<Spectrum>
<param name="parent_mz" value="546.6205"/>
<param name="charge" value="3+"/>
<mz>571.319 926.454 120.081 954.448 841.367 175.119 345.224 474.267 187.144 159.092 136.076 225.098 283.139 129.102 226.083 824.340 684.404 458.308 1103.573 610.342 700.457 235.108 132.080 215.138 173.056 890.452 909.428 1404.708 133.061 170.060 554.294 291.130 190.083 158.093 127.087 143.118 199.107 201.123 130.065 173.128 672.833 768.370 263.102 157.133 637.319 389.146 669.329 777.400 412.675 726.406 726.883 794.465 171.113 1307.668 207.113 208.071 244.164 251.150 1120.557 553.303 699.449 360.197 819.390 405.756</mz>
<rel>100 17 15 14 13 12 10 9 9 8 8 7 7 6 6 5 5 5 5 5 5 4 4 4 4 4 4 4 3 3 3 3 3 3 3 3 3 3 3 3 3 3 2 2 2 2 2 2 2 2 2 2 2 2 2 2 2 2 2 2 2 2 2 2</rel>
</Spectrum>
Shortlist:
1) WALHEM[+15.9949]GLIPEGIR [high]
Chemical formula: C74H116N20O20S
Mass error: +0.1 ppm
Bonds covered: 6 of 13
Source protein: 4-hydroxy-tetrahydrodipicolinate synthase (dapA, Q9I4W3)
Protein positions: 254-267
Species: Pseudomonas aeruginosa
Neutral mass: 1636.840 Da
Stretches of unproven order: W1-G7, G12-I13
Interpreted peaks: y5 = 571.319, a8 = 926.454, b8 = 954.448, b7 = 841.367, y1 = 175.119, y3 = 345.224, y4 = 474.267, immonium W = 159.092, y6 = 684.404, b8-CH4SO = 890.452, y5-NH3 = 554.294, y1-NH3 = 158.093, internal-GL-CO = 143.118, internal-GL = 171.113, internal-LH = 251.150, y5-H2O = 553.303

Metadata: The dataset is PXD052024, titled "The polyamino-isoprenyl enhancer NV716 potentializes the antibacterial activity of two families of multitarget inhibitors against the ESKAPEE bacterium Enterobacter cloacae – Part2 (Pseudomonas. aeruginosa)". Species sampled: Pseudomonas aeruginosa BWHPSA046. Recorded for this sample: strain: PAO1; material: total cell lysate; extract: streptavidin enrichment of desthiobiotin-clicked proteins. Digestion enzyme: trypsin. What were the spectra measured on? Q Exactive Plus. Processing: isotope clusters collapsed and converted to charge 1; other peaks left as measured.